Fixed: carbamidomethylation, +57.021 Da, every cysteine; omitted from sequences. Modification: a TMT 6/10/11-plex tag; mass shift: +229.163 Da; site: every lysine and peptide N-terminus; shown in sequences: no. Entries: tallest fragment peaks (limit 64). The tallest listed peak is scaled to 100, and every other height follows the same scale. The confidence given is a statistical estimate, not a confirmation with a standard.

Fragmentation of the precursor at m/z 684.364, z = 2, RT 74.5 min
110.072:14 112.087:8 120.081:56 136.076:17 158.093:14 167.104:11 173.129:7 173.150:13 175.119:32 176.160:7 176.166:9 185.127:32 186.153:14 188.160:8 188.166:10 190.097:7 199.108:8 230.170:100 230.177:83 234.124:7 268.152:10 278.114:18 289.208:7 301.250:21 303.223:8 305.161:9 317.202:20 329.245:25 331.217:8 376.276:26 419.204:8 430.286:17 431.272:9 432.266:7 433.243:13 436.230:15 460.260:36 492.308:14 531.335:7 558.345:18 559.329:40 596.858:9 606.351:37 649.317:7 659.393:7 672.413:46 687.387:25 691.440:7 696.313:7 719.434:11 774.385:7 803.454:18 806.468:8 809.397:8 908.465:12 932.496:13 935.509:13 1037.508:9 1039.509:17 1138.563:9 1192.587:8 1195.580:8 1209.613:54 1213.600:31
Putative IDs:
1) TEVLMENFR: 0.99
Mods: only the fixed ones
Molecular formula: C57[13C]4H99N14[15N]O18S
Cleavages seen: 7 of 8
Protein match: RuvB-like 1 (RUVBL1, Q9Y265)
Protein positions: 109-117
Organism: Homo sapiens
Precursor neutral mass: 1366.713 Da
Ion assignments: 112.09 -> immonium R-NH3 | 120.08 -> immonium F | 158.09 -> y1-NH3 | 175.12 -> y1 | 230.17 -> whole tag | 303.22 -> a1 | 305.16 -> y2-NH3 | 331.22 -> b1 | 419.20 -> y3-NH3 | 432.27 -> a2 | 436.23 -> y3 | 460.26 -> b2 | 531.34 -> a3 | 559.33 -> b3 | 672.41 -> b4 | 696.31 -> y5 | 803.45 -> b5 | 809.40 -> y6 | 908.47 -> y7 | 932.50 -> b6 | 1037.51 -> y8

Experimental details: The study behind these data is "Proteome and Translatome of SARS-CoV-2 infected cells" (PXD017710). The origin of the sample is Homo sapiens. Proteolysis was carried out with trypsin. Recorded with HCD fragmentation (instrument: Q Exactive HF).